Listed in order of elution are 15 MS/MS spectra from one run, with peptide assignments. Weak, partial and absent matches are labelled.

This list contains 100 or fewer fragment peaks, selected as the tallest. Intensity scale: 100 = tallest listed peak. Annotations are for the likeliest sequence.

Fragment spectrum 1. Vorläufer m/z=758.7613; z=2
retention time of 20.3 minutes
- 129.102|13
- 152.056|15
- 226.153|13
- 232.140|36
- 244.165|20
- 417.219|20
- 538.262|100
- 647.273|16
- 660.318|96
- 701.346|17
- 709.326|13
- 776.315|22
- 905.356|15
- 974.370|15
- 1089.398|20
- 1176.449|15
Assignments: 232.140: y2 +GR, 417.219: y4 +AN, 647.273: y6 +DD, 776.315: y7 +E, 905.356: y8 +E, 974.370: y9-H3PO4, 1089.398: y10-H3PO4
Sequence: AGNSDS(ph)EEDDANGR (high, 95%)

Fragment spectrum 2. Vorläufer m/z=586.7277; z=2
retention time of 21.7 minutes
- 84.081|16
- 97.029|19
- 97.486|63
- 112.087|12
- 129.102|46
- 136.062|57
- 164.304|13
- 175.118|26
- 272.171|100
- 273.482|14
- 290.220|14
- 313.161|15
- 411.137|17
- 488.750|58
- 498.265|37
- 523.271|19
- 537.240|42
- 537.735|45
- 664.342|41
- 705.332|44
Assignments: 175.118: y1 +R, 272.171: y2 +P, 498.265: y4 +PE, 411.137: b3 +SRS(ph), 664.342: y6-H3PO4, 313.161: b3-H3PO4, 537.735: precursor-H3PO4++, 112.087: imm(R-NH3)
Sequence: SRS(ph)PS(ph)PEPR (high, 90%) or S(ph)RSPS(ph)PEPR (very low, 10%)
The fragments leave the site open.

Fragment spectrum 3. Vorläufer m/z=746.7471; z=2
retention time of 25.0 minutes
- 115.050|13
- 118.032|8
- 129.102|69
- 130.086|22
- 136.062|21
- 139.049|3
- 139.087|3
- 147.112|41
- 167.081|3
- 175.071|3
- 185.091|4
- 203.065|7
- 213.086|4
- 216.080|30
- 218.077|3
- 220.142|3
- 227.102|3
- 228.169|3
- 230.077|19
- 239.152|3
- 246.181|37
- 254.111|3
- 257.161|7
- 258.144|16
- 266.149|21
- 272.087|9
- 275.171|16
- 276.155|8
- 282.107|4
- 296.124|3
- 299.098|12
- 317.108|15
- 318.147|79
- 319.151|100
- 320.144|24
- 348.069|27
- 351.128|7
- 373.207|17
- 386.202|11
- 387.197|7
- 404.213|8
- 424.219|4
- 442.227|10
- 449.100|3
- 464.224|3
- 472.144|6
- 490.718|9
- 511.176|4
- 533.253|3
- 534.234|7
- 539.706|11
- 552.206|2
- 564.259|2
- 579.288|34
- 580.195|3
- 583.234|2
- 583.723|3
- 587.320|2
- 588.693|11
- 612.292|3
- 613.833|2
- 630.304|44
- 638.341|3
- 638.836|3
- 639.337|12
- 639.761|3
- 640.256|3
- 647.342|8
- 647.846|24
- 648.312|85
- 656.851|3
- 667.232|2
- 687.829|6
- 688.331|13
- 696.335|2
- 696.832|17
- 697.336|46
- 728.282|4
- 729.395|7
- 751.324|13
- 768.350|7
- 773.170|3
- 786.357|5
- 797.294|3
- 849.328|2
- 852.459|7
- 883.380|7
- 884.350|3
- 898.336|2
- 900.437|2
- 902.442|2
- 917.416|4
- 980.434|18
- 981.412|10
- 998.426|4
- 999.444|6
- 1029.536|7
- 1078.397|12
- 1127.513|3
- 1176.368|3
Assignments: 147.112: y1 +K, 275.171: y2 +Q, 404.213: y3 +E, 533.253: y4 +E, 630.304: y5 +P, 797.294: y6 +S(ph), 1176.368: y9 +PDS(ph), 588.693: y9++, 115.050: b2 +GG, 230.077: b3 +D, 317.108: b4 +S, 129.102: y1-H2O, 130.086: y1-NH3, 257.161: y2-H2O, 258.144: y2-NH3, 386.202: y3-H2O, 612.292: y5-H2O, 1078.397: y9-H3PO4, 539.706: y9-H3PO4++, 299.098: b4-H2O, 511.176: b6-H2O
Sequence: GGDSPDS(ph)S(ph)PEEQK (moderate, 75%) or GGDS(ph)PDSS(ph)PEEQK (very low, 20%)
The fragments leave the site open.

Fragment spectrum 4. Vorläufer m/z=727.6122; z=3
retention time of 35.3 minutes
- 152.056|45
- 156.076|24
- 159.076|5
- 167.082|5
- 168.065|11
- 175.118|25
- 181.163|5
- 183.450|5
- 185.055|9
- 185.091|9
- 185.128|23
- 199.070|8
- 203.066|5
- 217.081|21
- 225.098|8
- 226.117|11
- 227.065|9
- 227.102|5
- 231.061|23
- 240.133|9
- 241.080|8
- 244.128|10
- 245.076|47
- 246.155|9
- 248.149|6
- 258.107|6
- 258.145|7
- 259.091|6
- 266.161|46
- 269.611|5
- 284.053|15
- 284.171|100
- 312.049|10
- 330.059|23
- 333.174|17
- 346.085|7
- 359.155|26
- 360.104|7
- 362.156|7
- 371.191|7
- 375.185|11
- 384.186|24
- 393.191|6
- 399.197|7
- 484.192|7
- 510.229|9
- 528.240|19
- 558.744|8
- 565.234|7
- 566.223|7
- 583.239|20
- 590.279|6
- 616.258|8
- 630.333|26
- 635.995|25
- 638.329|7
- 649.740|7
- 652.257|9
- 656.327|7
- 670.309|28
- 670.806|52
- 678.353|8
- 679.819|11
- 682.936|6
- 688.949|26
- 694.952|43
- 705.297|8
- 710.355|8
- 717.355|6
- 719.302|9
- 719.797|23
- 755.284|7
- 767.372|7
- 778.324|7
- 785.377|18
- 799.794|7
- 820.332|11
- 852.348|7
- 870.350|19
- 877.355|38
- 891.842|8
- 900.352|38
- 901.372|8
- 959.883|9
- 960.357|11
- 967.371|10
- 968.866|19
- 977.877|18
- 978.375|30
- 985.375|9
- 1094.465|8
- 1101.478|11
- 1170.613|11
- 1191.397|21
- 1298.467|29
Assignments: 284.171: y2 +HK, 399.197: y3 +D, 528.240: y4 +E, 656.327: y5 +K, 785.377: y6 +E, 393.191: y6++, 558.744: y9++ +SED, 616.258: y10++ +D, 799.794: y13++ +S(ph)AE, 244.128: b2 +KD, 359.155: b3 +D, 583.239: b5 +SH, 266.161: y2-H2O, 510.229: y4-H2O, 638.329: y5-H2O, 767.372: y6-H2O, 384.186: y6-H2O++, 960.357: y16-H2O++, 977.877: y17-H3PO4++, 226.117: b2-H2O, 227.102: b2-NH3, 565.234: b5-H2O, 566.223: b5-NH3, 362.156: b7-H3PO4++, 852.348: b8-H3PO4, 967.371: b9-H3PO4, 484.192: b9-H3PO4++, 1298.467: b12-H3PO4, 649.740: b12-H3PO4++, 900.352: b16-H3PO4++, 968.866: b17-H3PO4++, 694.952: precursor-H3PO4+++, 978.375: y17-H3PO4++ iso1
Sequence: KDDSHS(ph)AEDSEDEKEDHK (very high, 98%)

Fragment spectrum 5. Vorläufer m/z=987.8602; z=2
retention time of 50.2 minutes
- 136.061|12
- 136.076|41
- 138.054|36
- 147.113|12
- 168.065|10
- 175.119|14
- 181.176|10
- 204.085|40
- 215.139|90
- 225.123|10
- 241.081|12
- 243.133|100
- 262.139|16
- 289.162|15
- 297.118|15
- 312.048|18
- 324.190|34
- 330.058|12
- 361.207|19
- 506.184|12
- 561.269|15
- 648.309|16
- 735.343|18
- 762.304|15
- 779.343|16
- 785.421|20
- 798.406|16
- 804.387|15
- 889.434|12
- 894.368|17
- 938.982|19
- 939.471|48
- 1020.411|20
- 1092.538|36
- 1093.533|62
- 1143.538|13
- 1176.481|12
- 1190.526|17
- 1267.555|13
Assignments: 147.113: y1 +K, 262.139: y2 +D, 361.207: y3 +V, 779.343: y7, 894.368: y8 +D, 243.133: b2 +EL, 1020.411: y10-H3PO4, 225.123: b2-H2O, 324.190: b3-H2O, 215.139: a2
Sequence: ELVS(ph)SSSSGS(ph)DSDSEVDK (very low, 15%) or ELVSSS(ph)SSGS(ph)DSDSEVDK (very low, 15%) or ELVSS(ph)SSSGS(ph)DSDSEVDK (very low, 10%) or ELVSSSS(ph)SGS(ph)DSDSEVDK (very low, 10%)
The fragments leave the site open.

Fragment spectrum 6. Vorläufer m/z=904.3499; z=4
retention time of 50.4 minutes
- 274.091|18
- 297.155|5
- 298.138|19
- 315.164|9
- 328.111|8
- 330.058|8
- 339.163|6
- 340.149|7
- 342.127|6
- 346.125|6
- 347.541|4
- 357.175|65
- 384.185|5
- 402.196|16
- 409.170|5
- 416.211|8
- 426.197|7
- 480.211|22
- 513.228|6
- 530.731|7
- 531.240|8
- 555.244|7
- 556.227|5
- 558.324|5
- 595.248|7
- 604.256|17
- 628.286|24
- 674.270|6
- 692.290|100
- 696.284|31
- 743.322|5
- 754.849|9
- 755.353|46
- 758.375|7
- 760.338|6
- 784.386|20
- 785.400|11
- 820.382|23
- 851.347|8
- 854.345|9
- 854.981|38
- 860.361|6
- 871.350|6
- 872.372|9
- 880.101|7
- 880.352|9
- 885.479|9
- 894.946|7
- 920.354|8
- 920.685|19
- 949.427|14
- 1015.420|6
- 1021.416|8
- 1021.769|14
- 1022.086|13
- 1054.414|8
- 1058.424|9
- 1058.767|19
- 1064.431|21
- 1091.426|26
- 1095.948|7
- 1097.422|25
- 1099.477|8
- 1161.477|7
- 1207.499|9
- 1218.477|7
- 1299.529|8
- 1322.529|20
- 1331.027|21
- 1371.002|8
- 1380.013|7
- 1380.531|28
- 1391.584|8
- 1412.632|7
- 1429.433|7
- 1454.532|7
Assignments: 480.211: y4, 595.248: y5 +D, 692.290: y6 +P, 820.382: y7 +K, 949.427: y8 +E, 1207.499: y10 +EE, 604.256: y10++, 1322.529: y11 +D, 357.175: b3 +NLE, 758.375: b7, 1099.477: b10 +PED, 315.164: y3-H2O, 416.211: y4-CH4SO, 531.240: y5-CH4SO, 628.286: y6-CH4SO, 674.270: y6-H2O, 530.731: y9-H2O++, 1391.584: y12-H3PO4, 696.284: y12-H3PO4++, 760.338: y13-H3PO4++, 860.361: y15-H3PO4++, 1380.013: y24-H3PO4++, 339.163: b3-H2O, 340.149: b3-NH3, 426.197: b4-H2O, 555.244: b5-H2O, 556.227: b5-NH3, 1054.414: b19-H2O++, 328.111: internal ESE-H2O, 342.127: internal PED, 346.125: internal ESE, 402.196: internal SEGK
Sequence: NLESEGKPEDEGS(ph)TEDEAKS(ph)DEEEKPDM(ox)EGK (low, 55%) or NLESEGKPEDEGST(ph)EDEAKS(ph)DEEEKPDM(ox)EGK (very low, 30%)
The fragments leave the site open.

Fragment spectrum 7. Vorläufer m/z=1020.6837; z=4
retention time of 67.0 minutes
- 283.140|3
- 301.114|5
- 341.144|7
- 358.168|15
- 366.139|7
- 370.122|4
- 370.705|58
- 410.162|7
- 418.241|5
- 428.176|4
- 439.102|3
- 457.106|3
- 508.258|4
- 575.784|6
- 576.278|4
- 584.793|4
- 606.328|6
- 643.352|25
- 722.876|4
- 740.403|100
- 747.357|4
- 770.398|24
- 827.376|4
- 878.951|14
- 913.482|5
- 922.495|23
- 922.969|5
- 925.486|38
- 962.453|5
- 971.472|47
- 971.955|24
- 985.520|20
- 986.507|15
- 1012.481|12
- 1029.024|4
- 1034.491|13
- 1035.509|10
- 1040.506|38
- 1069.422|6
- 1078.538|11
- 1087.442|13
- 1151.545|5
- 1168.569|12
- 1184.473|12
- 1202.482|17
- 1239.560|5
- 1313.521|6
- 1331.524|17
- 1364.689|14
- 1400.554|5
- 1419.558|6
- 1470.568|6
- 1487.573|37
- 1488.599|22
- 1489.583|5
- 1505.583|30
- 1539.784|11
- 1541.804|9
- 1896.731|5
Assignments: 418.241: y4, 643.352: y6 +PQ, 740.403: y7 +P, 370.705: y7++, 925.486: y9 +GQ, 1040.506: y10 +D, 1168.569: y11 +Q, 584.793: y11++, 1364.689: y13 +PV, 1034.491: y19++, 1087.442: b9, 1202.482: b10 +D, 1331.524: b11 +E, 1151.545: y11-NH3, 575.784: y11-H2O++, 576.278: y11-NH3++, 985.520: y19-H3PO4++, 1029.024: y20-H3PO4++, 1239.560: y23-NH3++, 428.176: b7-H2O++, 1184.473: b10-H2O, 1313.521: b11-H2O, 1400.554: b12-H2O, 1487.573: b13-H3PO4, 283.140: internal GQP, 301.114: internal QDG, 341.144: internal PQD
Sequence: EEVDEDRDVDESS(ph)PQDSPPSRVS(ph)PVQDGQPPQTAAR (very low, 35%) or EEVDEDRDVDESSPQDS(ph)PPSRVS(ph)PVQDGQPPQTAAR (very low, 30%) or EEVDEDRDVDES(ph)SPQDSPPSRVS(ph)PVQDGQPPQTAAR (very low, 10%) or EEVDEDRDVDESS(ph)PQDSPPS(ph)RVSPVQDGQPPQTAAR (very low, 5%)
The fragments leave the site open.

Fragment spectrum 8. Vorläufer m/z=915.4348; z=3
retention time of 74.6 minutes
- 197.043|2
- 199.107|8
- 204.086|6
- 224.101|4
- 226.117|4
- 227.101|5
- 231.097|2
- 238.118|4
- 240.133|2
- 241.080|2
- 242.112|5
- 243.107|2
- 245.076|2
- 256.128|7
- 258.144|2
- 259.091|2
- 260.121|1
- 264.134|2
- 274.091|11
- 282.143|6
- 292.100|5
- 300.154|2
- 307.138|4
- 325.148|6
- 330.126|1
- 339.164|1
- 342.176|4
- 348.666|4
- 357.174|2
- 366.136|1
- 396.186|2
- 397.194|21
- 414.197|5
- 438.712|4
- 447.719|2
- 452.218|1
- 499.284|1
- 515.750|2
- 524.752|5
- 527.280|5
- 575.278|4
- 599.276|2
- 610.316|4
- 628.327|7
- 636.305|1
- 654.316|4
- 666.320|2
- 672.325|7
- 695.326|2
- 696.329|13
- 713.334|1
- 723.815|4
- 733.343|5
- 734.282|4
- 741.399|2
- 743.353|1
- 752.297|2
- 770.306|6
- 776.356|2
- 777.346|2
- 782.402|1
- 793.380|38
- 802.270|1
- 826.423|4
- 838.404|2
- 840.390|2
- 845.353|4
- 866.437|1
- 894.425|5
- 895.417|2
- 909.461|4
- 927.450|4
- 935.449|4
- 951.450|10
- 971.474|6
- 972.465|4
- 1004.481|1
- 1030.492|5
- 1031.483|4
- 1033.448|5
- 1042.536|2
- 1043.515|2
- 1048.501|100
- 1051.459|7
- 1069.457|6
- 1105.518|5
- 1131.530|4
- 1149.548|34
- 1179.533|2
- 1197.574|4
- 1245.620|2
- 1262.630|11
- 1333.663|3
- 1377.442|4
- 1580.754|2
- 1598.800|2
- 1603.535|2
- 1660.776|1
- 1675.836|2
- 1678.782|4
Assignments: 599.276: y5, 696.329: y6 +P, 348.666: y6++, 793.380: y7 +P, 397.194: y7++, 894.425: y8 +T, 447.719: y8++, 951.450: y9 +G, 1048.501: y10 +P, 524.752: y10++, 1149.548: y11 +T, 575.278: y11++, 1262.630: y12 +I, 1333.663: y13 +A, 1675.836: y17, 838.404: y17++, 770.306: b8, 1069.457: b11 +PTT, 776.356: y7-NH3, 438.712: y8-H2O++, 1030.492: y10-H2O, 1031.483: y10-NH3, 515.750: y10-H2O++, 1131.530: y11-H2O, 1245.620: y12-NH3, 240.133: b3-NH3, 672.325: b8-H3PO4, 752.297: b8-H2O, 971.474: b11-H3PO4, 1598.800: b18-H3PO4, 927.450: b21-H3PO4++, 199.107: internal TP, 224.101: internal PGS-H2O, 238.118: internal TPG-H2O, 242.112: internal PGS, 256.128: internal TPG, 260.121: internal STA, 264.134: internal PPS-H2O, 282.143: internal PPS, 300.154: internal TPT, 357.174: internal TTPG, 414.197: internal PGSTA, 527.280: internal PGSTAI
Sequence: AGKS(ph)GTSTPTTPGSTAITPGTPPSYSSR (very low, 25%) or AGKSGTST(ph)PTTPGSTAITPGTPPSYSSR (very low, 25%) or AGKSGT(ph)STPTTPGSTAITPGTPPSYSSR (very low, 20%) or AGKSGTS(ph)TPTTPGSTAITPGTPPSYSSR (very low, 15%)
The fragments leave the site open.

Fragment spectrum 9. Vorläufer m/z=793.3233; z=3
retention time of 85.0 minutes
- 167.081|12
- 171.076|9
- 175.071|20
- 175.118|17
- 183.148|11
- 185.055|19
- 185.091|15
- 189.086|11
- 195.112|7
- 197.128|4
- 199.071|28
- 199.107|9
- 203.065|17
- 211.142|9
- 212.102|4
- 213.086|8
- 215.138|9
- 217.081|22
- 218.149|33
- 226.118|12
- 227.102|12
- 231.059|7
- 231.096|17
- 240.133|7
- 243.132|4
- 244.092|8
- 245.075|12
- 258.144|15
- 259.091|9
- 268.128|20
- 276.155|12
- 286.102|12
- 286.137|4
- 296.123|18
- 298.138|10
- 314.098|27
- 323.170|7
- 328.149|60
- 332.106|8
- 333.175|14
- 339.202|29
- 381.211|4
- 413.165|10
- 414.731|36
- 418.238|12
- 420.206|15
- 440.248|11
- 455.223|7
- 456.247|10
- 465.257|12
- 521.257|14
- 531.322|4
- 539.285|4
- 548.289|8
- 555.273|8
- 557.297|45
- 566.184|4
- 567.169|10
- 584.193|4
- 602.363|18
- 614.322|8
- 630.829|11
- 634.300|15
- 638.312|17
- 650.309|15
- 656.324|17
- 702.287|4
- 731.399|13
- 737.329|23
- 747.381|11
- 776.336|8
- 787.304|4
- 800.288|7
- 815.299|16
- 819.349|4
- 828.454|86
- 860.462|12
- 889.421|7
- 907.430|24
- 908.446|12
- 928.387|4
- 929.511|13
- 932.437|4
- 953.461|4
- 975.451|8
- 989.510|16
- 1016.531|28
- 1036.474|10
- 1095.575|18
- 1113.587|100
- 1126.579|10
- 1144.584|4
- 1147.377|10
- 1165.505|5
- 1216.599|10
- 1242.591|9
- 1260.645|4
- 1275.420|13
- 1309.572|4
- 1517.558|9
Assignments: 175.118: y1 +R, 418.238: y3 +KD, 531.322: y4 +I, 602.363: y5 +A, 731.399: y6 +E, 828.454: y7 +P, 414.731: y7++, 929.511: y8 +T, 465.257: y8++, 1016.531: y9 +S, 1113.587: y10 +P, 557.297: y10++, 1260.645: y11 +F, 630.829: y11++, 203.065: b2 +DS, 332.106: b3 +E, 456.247: y8-H2O++, 1095.575: y10-H2O, 548.289: y10-H2O++, 185.055: b2-H2O, 314.098: b3-H2O, 175.071: a2, 268.128: internal PST-H2O, 286.137: internal PST, 298.138: internal PEA, 328.149: internal TPE
Sequence: DSESS(ph)NDDTSFPSTPEAIKDR (very low, 35%) or DSES(ph)SNDDTSFPSTPEAIKDR (very low, 25%) or DSESSNDDTS(ph)FPSTPEAIKDR (very low, 20%) or DSESSNDDT(ph)SFPSTPEAIKDR (very low, 10%)
The fragments leave the site open.

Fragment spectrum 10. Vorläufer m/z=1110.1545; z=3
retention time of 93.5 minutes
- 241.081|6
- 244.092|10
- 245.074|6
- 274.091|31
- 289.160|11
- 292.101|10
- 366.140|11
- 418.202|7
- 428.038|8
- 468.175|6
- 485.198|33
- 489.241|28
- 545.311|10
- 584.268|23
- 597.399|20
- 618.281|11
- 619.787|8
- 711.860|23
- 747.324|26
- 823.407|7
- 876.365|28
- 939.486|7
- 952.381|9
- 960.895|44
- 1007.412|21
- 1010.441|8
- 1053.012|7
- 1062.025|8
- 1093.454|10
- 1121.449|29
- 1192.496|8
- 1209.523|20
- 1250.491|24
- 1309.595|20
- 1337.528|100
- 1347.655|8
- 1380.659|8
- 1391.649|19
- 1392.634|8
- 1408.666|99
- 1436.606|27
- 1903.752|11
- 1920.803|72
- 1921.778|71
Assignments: 289.160: y2 +NR, 418.202: y3 +E, 489.241: y4 +A, 618.281: y5 +E, 747.324: y6 +E, 876.365: y7 +E, 1007.412: y8 +M, 1121.449: y9 +N, 1250.491: y10 +E, 1337.528: y11 +S, 1436.606: y12 +V, 1920.803: y17, 960.895: y17++, 1010.441: y18++ +V, 619.787: b13++, 1309.595: b14 +A, 1408.666: b15 +V, 1903.752: y17-NH3, 952.381: y17-NH3++, 1391.649: b15-NH3, 244.092: internal NE, 485.198: internal PSGNE, 584.268: internal PSGNEV
Sequence: AKPEPEVNGGSGDAVPSGNEVSENMEEEAENR (high, 90%)

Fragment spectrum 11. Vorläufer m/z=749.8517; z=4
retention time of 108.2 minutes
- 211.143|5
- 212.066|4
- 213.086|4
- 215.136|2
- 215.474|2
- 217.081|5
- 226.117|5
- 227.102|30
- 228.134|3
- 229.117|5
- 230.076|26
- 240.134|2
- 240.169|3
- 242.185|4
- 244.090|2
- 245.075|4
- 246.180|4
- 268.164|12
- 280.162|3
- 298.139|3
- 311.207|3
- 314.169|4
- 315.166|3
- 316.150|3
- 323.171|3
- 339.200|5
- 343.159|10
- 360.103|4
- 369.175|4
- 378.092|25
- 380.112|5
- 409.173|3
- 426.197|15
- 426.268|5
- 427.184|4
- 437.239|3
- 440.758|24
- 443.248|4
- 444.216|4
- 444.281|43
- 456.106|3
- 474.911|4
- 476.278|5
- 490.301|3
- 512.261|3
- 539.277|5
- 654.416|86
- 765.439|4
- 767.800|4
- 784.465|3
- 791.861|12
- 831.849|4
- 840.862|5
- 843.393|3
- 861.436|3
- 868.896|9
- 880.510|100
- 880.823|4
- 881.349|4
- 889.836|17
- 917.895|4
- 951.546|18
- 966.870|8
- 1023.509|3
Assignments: 246.180: y2 +VK, 444.281: y4 +PT, 654.416: y6 +PL, 880.510: y8 +PE, 440.758: y8++, 951.546: y9 +A, 476.278: y9++, 314.169: b3 +AEL, 767.800: b13++, 889.836: b15++ +ED, 966.870: b17++ +PG, 426.268: y4-H2O, 765.439: y7-H2O, 880.823: b15-H2O++, 917.895: b17-H3PO4++, 211.143: internal PL, 213.086: internal DP, 217.081: internal SE, 227.102: internal PE, 229.117: internal LD, 242.185: internal LK, 245.075: internal DE, 268.164: internal PGL, 298.139: internal APE, 339.200: internal PGLA, 360.103: internal DED, 437.239: internal PEPL
Sequence: AELKKGS(ph)SEES(ph)LDEDPGLAPEPLPTVK (very low, 35%) or AELKKGSS(ph)EES(ph)LDEDPGLAPEPLPTVK (very low, 35%) or AELKKGS(ph)S(ph)EESLDEDPGLAPEPLPTVK (very low, 20%)
The fragments leave the site open.

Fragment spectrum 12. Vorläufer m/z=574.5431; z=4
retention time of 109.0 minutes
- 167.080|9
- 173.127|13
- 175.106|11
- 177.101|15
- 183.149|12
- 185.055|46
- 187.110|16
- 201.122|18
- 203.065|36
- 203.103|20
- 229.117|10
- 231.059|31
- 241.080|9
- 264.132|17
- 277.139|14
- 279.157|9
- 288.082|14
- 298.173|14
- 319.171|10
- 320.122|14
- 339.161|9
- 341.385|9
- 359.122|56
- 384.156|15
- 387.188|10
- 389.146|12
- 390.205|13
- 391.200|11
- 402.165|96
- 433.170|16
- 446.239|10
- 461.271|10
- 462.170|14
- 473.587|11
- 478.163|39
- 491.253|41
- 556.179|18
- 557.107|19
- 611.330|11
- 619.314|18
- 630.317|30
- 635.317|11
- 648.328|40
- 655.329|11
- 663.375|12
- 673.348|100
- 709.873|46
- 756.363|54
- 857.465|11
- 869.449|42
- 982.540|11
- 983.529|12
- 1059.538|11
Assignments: 319.171: y3 +GSR, 390.205: y4 +A, 491.253: y5 +T, 619.314: y6 +Q, 756.363: y7 +H, 869.449: y8 +I, 982.540: y9 +L, 709.873: y13++, 473.587: y13+++, 203.103: b2 +TT, 387.188: b4 +SP, 857.465: y16-H3PO4++, 175.106: a2
Sequence: TTSPPLS(ph)IPTTHLIHQTAGSR (low, 55%) or TTS(ph)PPLSIPTTHLIHQTAGSR (very low, 35%)
The fragments leave the site open.

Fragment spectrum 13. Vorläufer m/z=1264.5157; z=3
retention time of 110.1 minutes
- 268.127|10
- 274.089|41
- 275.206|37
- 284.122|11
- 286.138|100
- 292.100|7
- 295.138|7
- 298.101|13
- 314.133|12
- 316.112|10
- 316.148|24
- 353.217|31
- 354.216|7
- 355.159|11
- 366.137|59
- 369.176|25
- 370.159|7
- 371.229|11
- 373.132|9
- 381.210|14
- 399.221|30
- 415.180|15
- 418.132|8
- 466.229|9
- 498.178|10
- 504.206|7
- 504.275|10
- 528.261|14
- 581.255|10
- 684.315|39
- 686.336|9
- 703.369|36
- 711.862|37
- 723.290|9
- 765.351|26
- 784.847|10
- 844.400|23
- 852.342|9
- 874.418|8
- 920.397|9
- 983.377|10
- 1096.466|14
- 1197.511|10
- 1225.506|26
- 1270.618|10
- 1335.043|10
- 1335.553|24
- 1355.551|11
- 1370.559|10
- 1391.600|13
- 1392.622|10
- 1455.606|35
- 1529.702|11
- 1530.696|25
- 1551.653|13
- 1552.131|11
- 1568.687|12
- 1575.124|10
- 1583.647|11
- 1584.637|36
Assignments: 275.206: y2 +KK, 504.275: y4 +ND, 703.369: y6 +QA, 1096.466: y9 +M(ox)MD, 1225.506: y10 +E, 1455.606: y12 +TE, 1568.687: y13 +I, 784.847: y13++, 1335.043: y23++, 286.138: b3 +EGV, 399.221: b4 +I, 528.261: b5 +E, 686.336: y6-NH3, 1391.600: y12-CH4SO, 1551.653: y13-NH3, 1583.647: y28-H3PO4++, 268.127: b3-H2O, 381.210: b4-H2O, 371.229: a4, 314.133: internal PDT, 355.159: internal PQE, 1335.553: y23++ iso1
Sequence: EGVIEPDTDS(ph)PQEMGDENAEITEEM(ox)MDQANDKK (moderate, 70%) or EGVIEPDT(ph)DSPQEMGDENAEITEEM(ox)MDQANDKK (very low, 10%) or EGVIEPDT(ph)DSPQEMGDENAEITEEMM(ox)DQANDKK (very low, 10%)
The fragments leave the site open.

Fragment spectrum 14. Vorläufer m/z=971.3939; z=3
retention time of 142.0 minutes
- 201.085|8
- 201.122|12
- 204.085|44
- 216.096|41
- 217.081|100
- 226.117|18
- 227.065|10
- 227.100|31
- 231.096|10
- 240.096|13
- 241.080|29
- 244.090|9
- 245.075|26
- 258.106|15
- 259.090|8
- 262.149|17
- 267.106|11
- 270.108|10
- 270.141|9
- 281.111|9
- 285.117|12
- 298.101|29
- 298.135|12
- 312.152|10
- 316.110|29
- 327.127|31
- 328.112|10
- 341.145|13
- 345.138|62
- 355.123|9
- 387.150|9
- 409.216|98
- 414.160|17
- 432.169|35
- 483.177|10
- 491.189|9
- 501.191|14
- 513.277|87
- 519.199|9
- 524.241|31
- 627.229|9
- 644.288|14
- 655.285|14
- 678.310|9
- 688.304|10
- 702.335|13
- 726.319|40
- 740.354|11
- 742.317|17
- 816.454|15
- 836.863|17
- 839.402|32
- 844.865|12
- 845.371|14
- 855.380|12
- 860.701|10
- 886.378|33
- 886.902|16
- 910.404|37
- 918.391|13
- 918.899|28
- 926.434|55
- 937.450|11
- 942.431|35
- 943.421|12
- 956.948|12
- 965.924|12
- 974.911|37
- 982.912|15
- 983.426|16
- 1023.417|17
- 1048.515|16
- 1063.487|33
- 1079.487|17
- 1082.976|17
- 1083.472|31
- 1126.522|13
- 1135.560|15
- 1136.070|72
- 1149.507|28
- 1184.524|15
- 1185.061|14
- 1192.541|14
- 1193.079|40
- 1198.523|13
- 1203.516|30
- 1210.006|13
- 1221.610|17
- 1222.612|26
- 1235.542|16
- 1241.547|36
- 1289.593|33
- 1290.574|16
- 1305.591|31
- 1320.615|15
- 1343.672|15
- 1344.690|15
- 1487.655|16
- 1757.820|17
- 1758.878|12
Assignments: 262.149: y2 +SR, 409.216: y3 +F, 524.241: y4 +D, 655.285: y5 +M, 726.319: y6 +A, 839.402: y7 +L, 926.434: y8 +S, 1063.487: y9 +H, 1192.541: y10 +E, 1289.593: y11 +P, 217.081: b2 +SE, 345.138: b3 +Q, 432.169: b4 +S, 519.199: b5 +S, 1487.655: y13-H3PO4, 836.863: y15-H3PO4++, 910.404: y16-H3PO4++, 327.127: b3-H2O, 328.112: b3-NH3, 414.160: b4-H2O, 501.191: b5-H2O
Sequence: SEQSSM(ox)SIEFGQES(ph)PEHSLAMDFSR (very high, 99%)

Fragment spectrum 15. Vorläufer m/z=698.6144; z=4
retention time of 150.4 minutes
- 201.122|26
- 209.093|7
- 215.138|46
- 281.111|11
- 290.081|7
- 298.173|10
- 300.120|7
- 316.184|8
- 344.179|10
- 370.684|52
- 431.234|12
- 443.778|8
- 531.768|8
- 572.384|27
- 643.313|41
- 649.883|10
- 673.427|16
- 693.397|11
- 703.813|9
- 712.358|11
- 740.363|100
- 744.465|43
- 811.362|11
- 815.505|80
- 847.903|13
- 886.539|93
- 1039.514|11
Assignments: 572.384: y5, 673.427: y6 +T, 744.465: y7 +A, 815.505: y8 +A, 886.539: y9 +A, 443.778: y9++, 649.883: y14++, 693.397: y15++ +S, 703.813: b13++, 811.362: b16++ +SGA, 531.768: b11-H3PO4++, 847.903: b18-H3PO4++
Sequence: TKEQAS(ph)HLGGAVFSGAGNIAAATGLVKR (low, 55%) or T(ph)KEQASHLGGAVFSGAGNIAAATGLVKR (very low, 30%) or TKEQASHLGGAVFS(ph)GAGNIAAATGLVKR (very low, 5%)
The fragments leave the site open.

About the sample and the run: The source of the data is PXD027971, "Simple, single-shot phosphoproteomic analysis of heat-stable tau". The study's record names Macaca mulatta and Rattus norvegicus. Sample conditions: material: dorsolateral prefrontal cortex; time: 19.5 years of age; age group: aged, low tau phosphorylation; extract: heat-stable fraction, TiO2 phosphopeptide enrichment. The enzyme used for digestion was trypsin. The instrument was Q Exactive.